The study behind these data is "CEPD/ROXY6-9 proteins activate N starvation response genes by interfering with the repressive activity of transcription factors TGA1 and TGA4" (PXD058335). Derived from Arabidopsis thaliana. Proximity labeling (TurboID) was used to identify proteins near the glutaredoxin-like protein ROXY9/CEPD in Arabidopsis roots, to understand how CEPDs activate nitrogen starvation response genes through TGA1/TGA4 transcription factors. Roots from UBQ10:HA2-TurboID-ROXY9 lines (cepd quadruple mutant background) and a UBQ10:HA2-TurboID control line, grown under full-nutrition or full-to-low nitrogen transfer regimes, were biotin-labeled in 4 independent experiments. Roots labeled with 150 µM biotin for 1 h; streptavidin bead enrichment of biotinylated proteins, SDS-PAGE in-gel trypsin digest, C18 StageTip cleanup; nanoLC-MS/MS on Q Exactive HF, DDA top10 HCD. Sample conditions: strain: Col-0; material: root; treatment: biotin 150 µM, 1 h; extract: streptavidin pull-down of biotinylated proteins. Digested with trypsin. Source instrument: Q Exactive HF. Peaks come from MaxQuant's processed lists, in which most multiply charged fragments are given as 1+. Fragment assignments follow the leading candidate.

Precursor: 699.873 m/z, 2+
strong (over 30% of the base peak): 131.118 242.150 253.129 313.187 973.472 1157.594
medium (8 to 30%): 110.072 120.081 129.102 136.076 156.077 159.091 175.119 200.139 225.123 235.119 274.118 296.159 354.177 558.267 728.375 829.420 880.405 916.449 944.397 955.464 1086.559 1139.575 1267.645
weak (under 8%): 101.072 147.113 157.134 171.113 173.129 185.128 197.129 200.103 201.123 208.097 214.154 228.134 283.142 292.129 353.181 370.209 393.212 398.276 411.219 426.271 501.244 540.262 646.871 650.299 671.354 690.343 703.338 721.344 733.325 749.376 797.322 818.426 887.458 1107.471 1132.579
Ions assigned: 101.072 = Q immonium, 110.072 = H immonium, 120.081 = F immonium, 156.077 = y1, 157.134 = int AL-CO, 171.113 = int LG, 185.128 = int AL, 200.103 = int QA, 214.154 = a2, 225.123 = b2-NH3, 228.134 = int GIG, 235.119 = y2-H2O, 242.150 = b2, 253.129 = y2, 296.159 = b3-NH3, 313.187 = b3, 354.177 = y3, 370.209 = int QALG, 398.276 = a4, 426.271 = b4, 501.244 = y4, 558.267 = y5, 671.354 = y6, 728.375 = y7, 829.420 = y8, 916.449 = y9, 955.464 = y10-H2O, 973.472 = y10, 1086.559 = y11, 1139.575 = y12-H2O, 1157.594 = y12, 1267.645 = y13-H2O
Proposed sequence: LQALGSTGIGFTPH (almost certain, 99%)
Mods: none; Formula: C63H99N17O19; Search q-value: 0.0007; Protein: AT-hook motif nuclear-localized protein 10 (AHL10, O22812); Location: 153-166; Termini: one end was not made by the enzyme; Order not fixed by the main ion series: L1-Q2